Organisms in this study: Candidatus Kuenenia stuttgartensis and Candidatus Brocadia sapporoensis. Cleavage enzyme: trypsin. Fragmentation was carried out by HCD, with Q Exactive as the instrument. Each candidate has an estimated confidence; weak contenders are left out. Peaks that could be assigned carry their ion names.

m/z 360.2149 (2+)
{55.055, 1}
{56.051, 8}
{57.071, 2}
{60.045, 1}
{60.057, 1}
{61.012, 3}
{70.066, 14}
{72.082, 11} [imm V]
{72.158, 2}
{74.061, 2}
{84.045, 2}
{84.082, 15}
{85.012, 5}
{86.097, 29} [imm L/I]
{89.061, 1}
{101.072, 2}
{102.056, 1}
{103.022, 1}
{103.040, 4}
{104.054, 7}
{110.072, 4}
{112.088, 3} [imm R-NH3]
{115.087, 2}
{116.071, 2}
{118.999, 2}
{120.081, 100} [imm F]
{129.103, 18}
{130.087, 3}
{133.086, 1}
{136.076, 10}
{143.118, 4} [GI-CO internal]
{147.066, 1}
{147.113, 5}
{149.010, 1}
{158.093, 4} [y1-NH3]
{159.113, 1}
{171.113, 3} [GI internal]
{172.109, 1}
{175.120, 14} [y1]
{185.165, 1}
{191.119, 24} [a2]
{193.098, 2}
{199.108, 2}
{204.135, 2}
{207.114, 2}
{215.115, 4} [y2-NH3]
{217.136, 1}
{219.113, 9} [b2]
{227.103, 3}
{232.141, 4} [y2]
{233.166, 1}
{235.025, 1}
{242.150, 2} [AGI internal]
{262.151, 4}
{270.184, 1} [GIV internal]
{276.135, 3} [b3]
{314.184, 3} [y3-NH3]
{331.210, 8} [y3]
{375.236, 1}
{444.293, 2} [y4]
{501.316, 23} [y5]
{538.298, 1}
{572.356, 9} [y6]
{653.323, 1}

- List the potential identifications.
  FAGIVGR
How sure: secure

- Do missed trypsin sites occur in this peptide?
  Count: 0.

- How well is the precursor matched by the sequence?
  Using the theoretical m/z of 360.2136, one obtains an error of +3.7 ppm.

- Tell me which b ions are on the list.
  b2 and b3.

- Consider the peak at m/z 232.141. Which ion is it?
  m/z 232.141 is y2: the last 2 residues (GR), charge 1+.